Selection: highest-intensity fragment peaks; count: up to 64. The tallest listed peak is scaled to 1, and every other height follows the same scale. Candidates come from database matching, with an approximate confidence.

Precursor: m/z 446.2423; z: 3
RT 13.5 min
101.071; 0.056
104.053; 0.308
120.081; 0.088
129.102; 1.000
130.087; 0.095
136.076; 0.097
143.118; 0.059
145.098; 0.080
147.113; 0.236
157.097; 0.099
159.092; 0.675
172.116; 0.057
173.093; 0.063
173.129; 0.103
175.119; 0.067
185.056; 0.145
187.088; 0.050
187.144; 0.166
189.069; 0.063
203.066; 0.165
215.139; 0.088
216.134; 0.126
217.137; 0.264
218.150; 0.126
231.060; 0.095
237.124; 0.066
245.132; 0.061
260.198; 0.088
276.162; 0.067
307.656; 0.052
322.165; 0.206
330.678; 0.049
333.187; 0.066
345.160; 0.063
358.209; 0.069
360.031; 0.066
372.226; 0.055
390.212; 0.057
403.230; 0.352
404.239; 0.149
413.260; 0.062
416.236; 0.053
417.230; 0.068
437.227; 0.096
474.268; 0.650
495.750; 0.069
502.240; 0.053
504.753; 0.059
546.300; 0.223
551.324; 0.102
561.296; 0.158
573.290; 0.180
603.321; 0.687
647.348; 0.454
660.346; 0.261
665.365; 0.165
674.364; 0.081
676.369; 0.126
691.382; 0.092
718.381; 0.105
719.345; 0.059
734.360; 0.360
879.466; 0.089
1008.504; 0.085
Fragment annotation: 147.11 y1+ +K, 551.32 y4+ +FKE, 276.16 y4++, 665.37 y5+ +N, 333.19 y5++, 879.47 y7+ +DV, 1008.50 y8+ +E, 504.75 y8++, 561.30 y9++ +I, 417.23 y10+++ +K, 216.13 b2+ +SK, 573.29 b5+ +IED, 129.10 y1-H2O+, 130.09 y1-NH3+, 647.35 y5-H2O+, 495.75 y8-H2O++, 120.08 F immonium
Possible identities:
1) SKIEDVNFKEK | 99%
Elemental formula: C59H97N15O20
Mass error: +1.2 ppm
Share of listed intensity explained: 31%
Bonds covered: 8 of 10
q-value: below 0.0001
Source protein: DUF420 domain-containing protein (Celly_1888, F0RCL4)
Position in protein: 2-12
Organism: Cellulophaga lytica
Measured neutral mass: 1335.705 Da
Probably co-isolated: GVMGVGTNR (2+, m/z 445.73): 157.10 b2+, 175.12 y1+, 345.16 b4+, 390.21 y3+, 546.30 y5+, 603.32 y6+, 734.36 y7+

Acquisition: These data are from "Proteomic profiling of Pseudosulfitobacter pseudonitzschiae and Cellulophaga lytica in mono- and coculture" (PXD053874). Organisms in this study: Cellulophaga lytica and Pseudosulfitobacter pseudonitzschiae. Sample details: material: cells from agar colonies; medium: RMAR agar (1.2% agar). The protease used was trypsin. Acquired on Orbitrap Exploris 480 with HCD.